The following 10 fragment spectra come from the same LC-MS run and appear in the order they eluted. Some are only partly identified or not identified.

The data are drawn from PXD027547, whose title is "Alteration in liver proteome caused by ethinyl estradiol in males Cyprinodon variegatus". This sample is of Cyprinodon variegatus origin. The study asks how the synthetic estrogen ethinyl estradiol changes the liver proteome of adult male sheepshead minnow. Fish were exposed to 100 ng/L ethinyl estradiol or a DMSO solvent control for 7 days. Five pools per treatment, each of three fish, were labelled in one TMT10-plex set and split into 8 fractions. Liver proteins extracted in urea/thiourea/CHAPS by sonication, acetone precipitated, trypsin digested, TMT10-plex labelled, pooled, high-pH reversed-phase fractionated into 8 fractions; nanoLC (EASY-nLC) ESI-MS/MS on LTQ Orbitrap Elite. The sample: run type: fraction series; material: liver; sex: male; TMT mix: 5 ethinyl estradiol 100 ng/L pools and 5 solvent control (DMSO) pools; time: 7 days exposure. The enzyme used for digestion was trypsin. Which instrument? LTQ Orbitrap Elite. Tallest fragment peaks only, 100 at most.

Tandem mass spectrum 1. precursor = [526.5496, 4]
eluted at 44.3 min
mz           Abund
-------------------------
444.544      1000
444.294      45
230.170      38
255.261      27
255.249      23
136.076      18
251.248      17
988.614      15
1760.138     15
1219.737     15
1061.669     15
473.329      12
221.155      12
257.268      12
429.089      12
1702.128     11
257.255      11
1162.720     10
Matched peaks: {"y2 +PK[TMT6plex]": 473.329, "y6": 1061.669, "y7 +T": 1162.720, "y8 +G": 1219.737, "imm Y": 136.076, "cleaved tag": 230.170}
Peptide: [TMT6plex]-KM[Oxidation]ESYGTSSGK[TMT6plex]PK[TMT6plex]
How sure: 45%
Lower-ranked matches: K[TMT6plex]M[Oxidation]ESYGTSSGK[TMT6plex]PK[TMT6plex] - 45%

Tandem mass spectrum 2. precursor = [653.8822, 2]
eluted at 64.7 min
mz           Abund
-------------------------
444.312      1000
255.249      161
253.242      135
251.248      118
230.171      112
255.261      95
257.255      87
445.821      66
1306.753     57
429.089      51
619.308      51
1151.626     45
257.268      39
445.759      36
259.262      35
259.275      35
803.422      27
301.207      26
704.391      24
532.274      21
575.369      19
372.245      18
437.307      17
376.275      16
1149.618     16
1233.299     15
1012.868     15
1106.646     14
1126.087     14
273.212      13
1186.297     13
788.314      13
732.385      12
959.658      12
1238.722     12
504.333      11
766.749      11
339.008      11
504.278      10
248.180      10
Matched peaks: {"y1 +K[TMT6plex]": 376.275, "y2 +Q": 504.333, "y3 +A": 575.369, "b1 +[TMT6plex]-A": 301.207, "b2 +A": 372.245, "b3 +C[Carbamidomethyl]": 532.274, "b4 +S": 619.308, "b5 +I": 732.385, "b6 +A": 803.422, "a1": 273.212, "a3": 504.278, "a5": 704.391, "precursor": 1306.753, "cleaved tag": 230.171}
Peptide: [TMT6plex]-AAC[Carbamidomethyl]SIAQK[TMT6plex]
How sure: 90%
Lower-ranked matches: none
Modified residues: a TMT 6/10/11-plex tag on the N-terminus, carbamidomethylation on C3 and a TMT 6/10/11-plex tag on K8
Formula: C50[13C]8H101N13[15N]2O16S
Precursor mass error: +1.4 ppm
Bonds covered: 7 of 7
Protein: Cysteine desulfurase (A0A3Q2CA31)

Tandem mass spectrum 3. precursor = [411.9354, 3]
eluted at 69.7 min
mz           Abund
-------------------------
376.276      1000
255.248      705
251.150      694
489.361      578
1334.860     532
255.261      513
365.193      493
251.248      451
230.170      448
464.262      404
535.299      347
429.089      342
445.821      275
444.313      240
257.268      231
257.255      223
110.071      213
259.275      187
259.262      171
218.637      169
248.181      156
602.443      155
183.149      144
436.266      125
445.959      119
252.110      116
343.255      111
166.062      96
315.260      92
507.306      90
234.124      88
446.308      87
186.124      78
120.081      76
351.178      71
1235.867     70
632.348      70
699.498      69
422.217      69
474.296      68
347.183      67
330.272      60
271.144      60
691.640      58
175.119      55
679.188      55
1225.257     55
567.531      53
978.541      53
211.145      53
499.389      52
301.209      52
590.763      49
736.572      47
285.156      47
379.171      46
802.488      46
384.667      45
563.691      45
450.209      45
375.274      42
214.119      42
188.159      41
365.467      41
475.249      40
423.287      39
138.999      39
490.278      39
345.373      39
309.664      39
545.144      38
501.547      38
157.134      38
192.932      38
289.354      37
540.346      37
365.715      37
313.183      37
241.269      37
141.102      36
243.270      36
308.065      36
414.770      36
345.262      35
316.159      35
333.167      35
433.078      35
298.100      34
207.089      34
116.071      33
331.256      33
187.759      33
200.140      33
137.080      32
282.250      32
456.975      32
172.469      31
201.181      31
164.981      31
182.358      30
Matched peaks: {"y1 +K[TMT6plex]": 376.276, "y2 +I": 489.361, "y3 +L": 602.443, "y4 +P": 699.498, "b2 +LH": 251.150, "b3 +N": 365.193, "b4 +V": 464.262, "b5 +A": 535.299, "b6 +P": 632.348, "b3-H2O": 347.183, "a4": 436.266, "a5": 507.306, "int. NVA": 285.156, "int. HNV": 351.178, "int. HNVA": 422.217, "imm H": 110.071, "cleaved tag": 230.170}
Peptide: LHNVAPLIK[TMT6plex]
How sure: 99%
Lower-ranked matches: none
Modified residues: a TMT 6/10/11-plex tag on K9
Formula: C55[13C]4H101N14[15N]O13
Precursor mass error: +2.9 ppm
Bonds covered: 7 of 8
Protein: Glutamate decarboxylase like 1 (A0A3Q2D713)

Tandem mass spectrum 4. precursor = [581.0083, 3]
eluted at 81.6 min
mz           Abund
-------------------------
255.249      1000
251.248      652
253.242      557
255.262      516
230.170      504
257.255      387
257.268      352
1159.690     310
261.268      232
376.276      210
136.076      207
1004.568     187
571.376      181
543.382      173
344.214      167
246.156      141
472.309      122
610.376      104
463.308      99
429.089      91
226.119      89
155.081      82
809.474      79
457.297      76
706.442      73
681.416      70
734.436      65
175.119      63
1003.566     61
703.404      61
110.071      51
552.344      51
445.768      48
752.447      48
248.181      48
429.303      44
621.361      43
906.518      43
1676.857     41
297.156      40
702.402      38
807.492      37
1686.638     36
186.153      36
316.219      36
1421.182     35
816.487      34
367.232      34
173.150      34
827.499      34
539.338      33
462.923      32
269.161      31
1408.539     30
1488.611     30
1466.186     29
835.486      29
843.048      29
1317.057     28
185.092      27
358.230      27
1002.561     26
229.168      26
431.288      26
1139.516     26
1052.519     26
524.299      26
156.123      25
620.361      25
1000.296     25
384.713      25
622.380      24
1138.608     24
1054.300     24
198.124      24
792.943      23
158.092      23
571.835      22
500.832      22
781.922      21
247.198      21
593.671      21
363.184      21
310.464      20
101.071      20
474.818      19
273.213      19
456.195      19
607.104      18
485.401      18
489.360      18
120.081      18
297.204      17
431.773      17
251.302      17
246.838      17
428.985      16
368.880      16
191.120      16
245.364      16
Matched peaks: {"y1 +K[TMT6plex]": 376.276, "y2 +S": 463.308, "y3 +F": 610.376, "y4 +A": 681.416, "y5 +A": 752.447, "y6 +G": 809.474, "y7 +P": 906.518, "b3 +K[TMT6plex]GG": 472.309, "b4 +V": 571.376, "b5 +Y": 734.436, "b6 +T": 835.486, "a4": 543.382, "a5": 706.442, "a6": 807.492, "imm F": 120.081, "imm Y": 136.076, "cleaved tag": 230.170}
Peptide: K[TMT6plex]GGVYTPGAAFSK[TMT6plex]
How sure: 85%
Lower-ranked matches: something unlisted - 15%
Modified residues: a TMT 6/10/11-plex tag on K1 and a TMT 6/10/11-plex tag on K13
Formula: C75[13C]8H131N17[15N]2O21
Precursor mass error: +3.1 ppm
Bonds covered: 10 of 12
Protein: Saccharopine dehydrogenase-like oxidoreductase (A0A3Q2GFU3)

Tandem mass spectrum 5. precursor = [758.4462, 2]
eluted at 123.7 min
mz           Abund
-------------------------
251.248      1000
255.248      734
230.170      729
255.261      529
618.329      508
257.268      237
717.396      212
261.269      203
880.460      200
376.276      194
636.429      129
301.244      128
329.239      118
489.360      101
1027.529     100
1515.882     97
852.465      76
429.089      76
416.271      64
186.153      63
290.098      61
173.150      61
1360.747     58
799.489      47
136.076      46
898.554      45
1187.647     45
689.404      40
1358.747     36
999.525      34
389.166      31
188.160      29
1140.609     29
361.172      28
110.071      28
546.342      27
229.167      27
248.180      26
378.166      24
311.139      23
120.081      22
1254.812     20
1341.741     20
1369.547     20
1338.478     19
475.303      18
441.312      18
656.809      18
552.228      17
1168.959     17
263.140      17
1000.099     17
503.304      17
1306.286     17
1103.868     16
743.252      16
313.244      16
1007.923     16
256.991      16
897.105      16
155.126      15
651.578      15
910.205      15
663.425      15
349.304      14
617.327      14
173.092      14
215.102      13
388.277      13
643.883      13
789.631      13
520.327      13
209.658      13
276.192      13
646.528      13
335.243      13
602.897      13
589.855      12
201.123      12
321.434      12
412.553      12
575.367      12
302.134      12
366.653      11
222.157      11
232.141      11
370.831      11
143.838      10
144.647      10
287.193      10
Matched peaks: {"y1 +K[TMT6plex]": 376.276, "y2 +I": 489.360, "y3 +F": 636.429, "y4 +Y": 799.489, "y5 +V": 898.554, "y8 +SSD": 1187.647, "b1 +[TMT6plex]-V": 329.239, "b2 +S": 416.271, "b3 +S": 503.304, "b4 +D": 618.329, "b5 +V": 717.396, "b6 +Y": 880.460, "b7 +F": 1027.529, "b8 +I": 1140.609, "a1": 301.244, "a2": 388.277, "a3": 475.303, "a5": 689.404, "a6": 852.465, "precursor": 1515.882, "int. SSD": 290.098, "int. SDV": 302.134, "int. DVY": 378.166, "int. SSDV": 389.166, "imm F": 120.081, "imm Y": 136.076, "cleaved tag": 230.170}
Peptide: [TMT6plex]-VSSDVYFIK[TMT6plex]
How sure: 75%
Lower-ranked matches: something unlisted - 25%

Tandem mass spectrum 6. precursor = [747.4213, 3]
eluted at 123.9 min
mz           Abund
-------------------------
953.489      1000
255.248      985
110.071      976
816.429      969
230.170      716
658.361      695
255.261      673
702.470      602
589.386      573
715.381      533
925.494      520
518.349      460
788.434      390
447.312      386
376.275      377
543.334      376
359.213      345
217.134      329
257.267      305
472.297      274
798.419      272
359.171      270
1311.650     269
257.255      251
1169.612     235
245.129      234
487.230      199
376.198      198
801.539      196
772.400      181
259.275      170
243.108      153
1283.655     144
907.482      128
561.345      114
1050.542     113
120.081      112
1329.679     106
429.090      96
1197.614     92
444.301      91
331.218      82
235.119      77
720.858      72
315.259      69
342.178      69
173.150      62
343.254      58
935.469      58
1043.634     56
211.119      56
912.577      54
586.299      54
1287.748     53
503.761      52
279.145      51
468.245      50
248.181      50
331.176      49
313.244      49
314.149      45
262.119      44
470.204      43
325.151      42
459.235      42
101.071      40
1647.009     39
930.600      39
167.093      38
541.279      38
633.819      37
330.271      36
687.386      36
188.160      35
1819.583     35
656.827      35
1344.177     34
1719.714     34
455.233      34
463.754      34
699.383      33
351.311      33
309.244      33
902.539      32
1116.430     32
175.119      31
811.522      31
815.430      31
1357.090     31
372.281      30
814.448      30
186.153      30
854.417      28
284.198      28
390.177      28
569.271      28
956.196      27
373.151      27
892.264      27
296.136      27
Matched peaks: {"y1 +K[TMT6plex]": 376.275, "y2 +A": 447.312, "y3 +A": 518.349, "y4 +A": 589.386, "y5 +L": 702.470, "y6 +V": 801.539, "y8 +NQ": 1043.634, "b1 +[TMT6plex]-E": 359.213, "b2 +L": 472.297, "b3 +A": 543.334, "b4 +N[Deamidated]": 658.361, "b5 +G": 715.381, "b6 +T": 816.429, "b7 +H": 953.489, "b8 +P": 1050.542, "b9 +F": 1197.614, "b10 +N": 1311.650, "y7-NH3": 912.577, "b6-H2O": 798.419, "b7-H2O": 935.469, "b7-H2O^2": 468.245, "a1": 331.218, "a2": 444.301, "a5": 687.386, "a6": 788.434, "a7": 925.494, "a9": 1169.612, "a10": 1283.655, "int. PF-CO": 217.134, "int. HP": 235.119, "int. NQ": 243.108, "int. PF": 245.129, "int. FN": 262.119, "int. VLA": 284.198, "int. GTH": 296.136, "int. NQV": 342.178, "int. PFN": 359.171, "int. FNQ": 390.177, "int. PFNQ": 487.230, "int. PFNQV": 586.299, "int. PFNQVL": 699.383, "imm Q": 101.071, "imm H": 110.071, "imm F": 120.081, "cleaved tag": 230.170}
Peptide: [TMT6plex]-ELAN[Deamidated]GTHPFNQVLAAAK[TMT6plex]
How sure: 99%
Lower-ranked matches: none
Modified residues: a TMT 6/10/11-plex tag on the N-terminus, deamidation on N4 and a TMT 6/10/11-plex tag on K17
Formula: C95[13C]8H164N24[15N]2O29
Precursor mass error: +2.4 ppm
Bonds covered: 16 of 16
Protein: NADH-ubiquinone oxidoreductase 75 kDa subunit, mitochondrial (A0A3Q2FNI3)

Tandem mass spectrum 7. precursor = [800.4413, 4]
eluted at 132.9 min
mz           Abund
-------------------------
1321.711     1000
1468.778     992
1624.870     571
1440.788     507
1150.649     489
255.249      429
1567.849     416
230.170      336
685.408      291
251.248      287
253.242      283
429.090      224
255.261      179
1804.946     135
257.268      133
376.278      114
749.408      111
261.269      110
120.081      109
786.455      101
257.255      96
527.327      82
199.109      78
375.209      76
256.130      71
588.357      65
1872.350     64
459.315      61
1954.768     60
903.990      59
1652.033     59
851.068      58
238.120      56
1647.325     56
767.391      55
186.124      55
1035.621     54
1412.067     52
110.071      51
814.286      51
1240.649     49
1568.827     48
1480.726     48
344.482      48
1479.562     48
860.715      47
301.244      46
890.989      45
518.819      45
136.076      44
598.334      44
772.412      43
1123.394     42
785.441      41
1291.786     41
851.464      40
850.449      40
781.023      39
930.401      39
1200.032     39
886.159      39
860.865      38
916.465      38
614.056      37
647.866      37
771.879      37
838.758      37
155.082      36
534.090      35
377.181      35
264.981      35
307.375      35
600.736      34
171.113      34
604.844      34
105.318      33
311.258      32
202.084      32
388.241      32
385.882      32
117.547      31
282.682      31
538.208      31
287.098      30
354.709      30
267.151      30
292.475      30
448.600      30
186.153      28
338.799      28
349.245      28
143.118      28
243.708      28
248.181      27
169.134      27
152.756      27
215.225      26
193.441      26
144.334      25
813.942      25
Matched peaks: {"y1 +K[TMT6plex]": 376.278, "y4 +PEM[Oxidation]": 749.408, "y4^2": 375.209, "y5 +T": 850.449, "b5": 1035.621, "b6 +N[Deamidated]": 1150.649, "b8 +GN": 1321.711, "b9 +F": 1468.778, "b10 +V": 1567.849, "b11 +G": 1624.870, "y2-CH4SO": 459.315, "y3-CH4SO": 588.357, "y4-CH4SO": 685.408, "y5-CH4SO": 786.455, "b13-H2O": 1804.946, "a1": 301.244, "a9": 1440.788, "int. GP": 155.082, "int. PT-CO": 171.113, "int. PT": 199.109, "int. SN": 202.084, "int. GPT-H2O": 238.120, "int. GPT": 256.130, "int. N[Deamidated]GN": 287.098, "imm F": 120.081, "imm Y": 136.076, "cleaved tag": 230.170}
Peptide: [TMT6plex]-VK[TMT6plex]GYEN[Deamidated]GNFVGPTIISNVTPEM[Oxidation]K[TMT6plex]
How sure: 75%
Lower-ranked matches: [TMT6plex]-VK[TMT6plex]GYEN[Deamidated]GNFVGPTIISNVTP[Oxidation]EMK[TMT6plex] - 5%; something unlisted - 20%

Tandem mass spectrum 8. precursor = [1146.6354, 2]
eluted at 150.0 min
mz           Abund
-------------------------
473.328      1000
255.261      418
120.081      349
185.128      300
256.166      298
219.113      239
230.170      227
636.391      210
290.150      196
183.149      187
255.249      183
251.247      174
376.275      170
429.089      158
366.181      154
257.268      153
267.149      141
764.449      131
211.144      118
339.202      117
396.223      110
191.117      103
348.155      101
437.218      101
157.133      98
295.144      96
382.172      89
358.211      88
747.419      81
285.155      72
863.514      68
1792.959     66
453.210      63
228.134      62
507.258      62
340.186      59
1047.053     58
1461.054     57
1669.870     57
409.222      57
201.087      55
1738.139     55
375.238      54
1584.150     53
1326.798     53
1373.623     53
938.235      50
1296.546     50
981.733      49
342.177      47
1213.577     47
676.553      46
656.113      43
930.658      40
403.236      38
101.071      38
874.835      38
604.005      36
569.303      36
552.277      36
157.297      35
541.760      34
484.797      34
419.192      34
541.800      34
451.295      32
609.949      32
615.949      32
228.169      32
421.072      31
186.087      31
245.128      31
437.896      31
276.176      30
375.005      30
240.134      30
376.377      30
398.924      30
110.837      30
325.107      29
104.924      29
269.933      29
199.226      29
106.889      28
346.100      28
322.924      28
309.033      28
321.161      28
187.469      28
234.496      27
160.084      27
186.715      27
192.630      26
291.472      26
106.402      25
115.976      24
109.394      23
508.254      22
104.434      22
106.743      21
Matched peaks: {"y1 +K[TMT6plex]": 376.275, "y2 +P": 473.328, "y3 +Y": 636.391, "y4 +Q": 764.449, "y5 +V": 863.514, "b2 +IA": 185.128, "b3 +A": 256.166, "b4 +F": 403.236, "y4-NH3": 747.419, "a2": 157.133, "a3": 228.169, "a4": 375.238, "int. GGA": 186.087, "int. GAV": 228.134, "int. QGV": 285.155, "int. AAF": 290.150, "int. PIQ": 339.202, "int. EPI": 340.186, "int. QGVG": 342.177, "int. FAE": 348.155, "int. AFF": 366.181, "int. PIQG": 396.223, "int. AAFF": 437.218, "imm Q": 101.071, "imm F": 120.081, "cleaved tag": 230.170}
Peptide: IAAFFAEPIQGVGGAVQYPK[TMT6plex]
How sure: 90%
Lower-ranked matches: none
Modified residues: a TMT 6/10/11-plex tag on K20
Formula: C106[13C]4H167N24[15N]O28
Precursor mass error: +2.0 ppm
Bonds covered: 8 of 19

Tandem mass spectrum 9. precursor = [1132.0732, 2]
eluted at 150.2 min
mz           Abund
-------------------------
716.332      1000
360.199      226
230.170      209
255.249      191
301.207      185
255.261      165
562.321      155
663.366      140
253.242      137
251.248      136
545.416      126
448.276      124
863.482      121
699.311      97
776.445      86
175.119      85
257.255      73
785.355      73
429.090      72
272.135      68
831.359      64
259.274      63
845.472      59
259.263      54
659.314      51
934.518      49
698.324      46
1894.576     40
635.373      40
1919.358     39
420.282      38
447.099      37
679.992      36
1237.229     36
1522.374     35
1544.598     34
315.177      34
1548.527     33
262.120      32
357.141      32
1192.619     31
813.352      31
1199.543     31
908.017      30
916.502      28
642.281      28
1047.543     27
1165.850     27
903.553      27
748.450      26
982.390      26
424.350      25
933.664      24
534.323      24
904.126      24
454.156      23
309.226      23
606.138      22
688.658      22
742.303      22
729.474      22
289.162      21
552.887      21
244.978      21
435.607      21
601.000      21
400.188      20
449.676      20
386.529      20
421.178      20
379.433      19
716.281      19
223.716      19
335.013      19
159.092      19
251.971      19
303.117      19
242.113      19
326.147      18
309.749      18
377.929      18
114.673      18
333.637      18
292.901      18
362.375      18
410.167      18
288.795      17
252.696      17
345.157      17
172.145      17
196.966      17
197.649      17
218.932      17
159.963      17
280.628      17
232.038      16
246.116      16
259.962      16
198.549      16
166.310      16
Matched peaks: {"y1 +R": 175.119, "y2 +N": 289.162, "y3 +A": 360.199, "y6 +PSD": 659.314, "y7 +G": 716.332, "y8 +N[Deamidated]": 831.359, "b1 +[TMT6plex]-A": 301.207, "b2 +F": 448.276, "b3 +N": 562.321, "b4 +T": 663.366, "b5 +L": 776.445, "b6 +S": 863.482, "b7 +A": 934.518, "y2-NH3": 272.135, "y6-NH3": 642.281, "y7-H2O": 698.324, "y7-NH3": 699.311, "y8-H2O": 813.352, "b6-H2O": 845.472, "b7-H2O": 916.502, "a2": 420.282, "a3": 534.323, "a4": 635.373, "a5": 748.450, "int. GPS": 242.113, "int. FN": 262.120, "int. SAW": 345.157, "int. N[Deamidated]GPS": 357.141, "imm W": 159.092, "cleaved tag": 230.170}
Peptide: [TMT6plex]-AFNTLSAWALQN[Deamidated]GPSDANR
How sure: 90%
Lower-ranked matches: none
Modified residues: a TMT 6/10/11-plex tag on the N-terminus and deamidation on N12
Formula: C96[13C]4H152N27[15N]O32
Precursor mass error: +3.8 ppm
Bonds covered: 13 of 18
Protein: STEAP family member 4 (A0A3Q2FQP2)

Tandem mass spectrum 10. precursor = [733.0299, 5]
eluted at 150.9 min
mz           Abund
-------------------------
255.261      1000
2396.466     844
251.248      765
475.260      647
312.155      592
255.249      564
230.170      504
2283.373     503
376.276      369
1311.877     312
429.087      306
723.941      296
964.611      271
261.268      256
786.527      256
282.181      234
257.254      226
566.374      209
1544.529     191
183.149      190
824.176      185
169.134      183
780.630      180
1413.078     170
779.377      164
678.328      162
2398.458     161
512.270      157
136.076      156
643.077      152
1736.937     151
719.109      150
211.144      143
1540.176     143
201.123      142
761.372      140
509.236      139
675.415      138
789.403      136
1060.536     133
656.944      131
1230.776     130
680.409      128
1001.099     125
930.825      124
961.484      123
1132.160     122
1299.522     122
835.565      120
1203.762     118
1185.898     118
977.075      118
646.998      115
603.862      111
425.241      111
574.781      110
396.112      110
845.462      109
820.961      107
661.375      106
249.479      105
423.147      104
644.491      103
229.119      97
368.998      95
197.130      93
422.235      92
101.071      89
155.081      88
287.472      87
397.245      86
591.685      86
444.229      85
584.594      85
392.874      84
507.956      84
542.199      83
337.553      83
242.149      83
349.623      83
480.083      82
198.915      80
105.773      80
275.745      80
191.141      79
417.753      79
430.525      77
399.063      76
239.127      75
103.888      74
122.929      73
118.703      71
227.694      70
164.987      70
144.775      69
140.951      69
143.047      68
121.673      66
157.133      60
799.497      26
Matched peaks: {"y1 +K[TMT6plex]": 376.276, "y5": 786.527, "y8 +PAK[TMT6plex]": 1311.877, "y11^3 +EEK[TMT6plex]": 643.077, "y13^3 +EV": 719.109, "y14 +Q": 2283.373, "y15 +L": 2396.466, "y15^3": 799.497, "b2 +PV": 197.130, "b3 +D": 312.155, "b4 +L": 425.241, "b5 +S": 512.270, "a2": 169.134, "a4": 397.245, "int. PLA": 282.181, "imm Q": 101.071, "cleaved tag": 230.170}
Peptide: PVDLSQWTGPLALQEVEEK[TMT6plex]PAK[TMT6plex]PLTVK[TMT6plex]
How sure: 80%
Lower-ranked matches: something unlisted - 20%